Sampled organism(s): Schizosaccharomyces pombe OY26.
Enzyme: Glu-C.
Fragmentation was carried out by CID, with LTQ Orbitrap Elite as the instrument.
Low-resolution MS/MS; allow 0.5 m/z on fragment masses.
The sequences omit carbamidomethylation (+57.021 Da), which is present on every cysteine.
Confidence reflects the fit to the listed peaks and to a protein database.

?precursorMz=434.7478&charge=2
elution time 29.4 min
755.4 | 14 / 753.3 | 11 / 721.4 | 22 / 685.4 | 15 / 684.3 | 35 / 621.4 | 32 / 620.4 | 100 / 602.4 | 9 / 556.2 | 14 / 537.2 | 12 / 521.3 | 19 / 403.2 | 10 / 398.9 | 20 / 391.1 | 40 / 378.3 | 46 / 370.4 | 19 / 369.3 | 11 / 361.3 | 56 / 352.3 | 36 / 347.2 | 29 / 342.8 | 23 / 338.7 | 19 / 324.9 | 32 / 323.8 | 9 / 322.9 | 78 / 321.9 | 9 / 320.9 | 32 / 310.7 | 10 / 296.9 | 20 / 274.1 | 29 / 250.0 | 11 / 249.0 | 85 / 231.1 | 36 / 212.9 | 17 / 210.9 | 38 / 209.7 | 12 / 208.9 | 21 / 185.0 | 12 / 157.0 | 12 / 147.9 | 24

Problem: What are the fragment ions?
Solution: 147.9 -> y1 +E | 249.0 -> y2 +T | 556.2 -> y5 +HAV | 684.3 -> y6 +K | 342.8 -> y6^2 | 755.4 -> y7 +A | 378.3 -> y7^2 | 185.0 -> b2 +LA | 521.3 -> b5 +KHA | 620.4 -> b6 +V | 310.7 -> b6^2 | 721.4 -> b7 +T | 361.3 -> b7^2 | 602.4 -> b6-H2O | 157.0 -> a2 | 621.4 -> b6 isotope | 685.4 -> y6 isotope

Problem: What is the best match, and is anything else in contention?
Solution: LAKHAVTE (near certain)

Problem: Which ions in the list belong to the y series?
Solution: y1, y2, y5, y6 and y7.

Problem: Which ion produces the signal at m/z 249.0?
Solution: The ion y2 accounts for m/z 249.0: the last 2 residues (TE), charge 1+.

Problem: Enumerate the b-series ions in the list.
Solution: b2, b5, b6 and b7.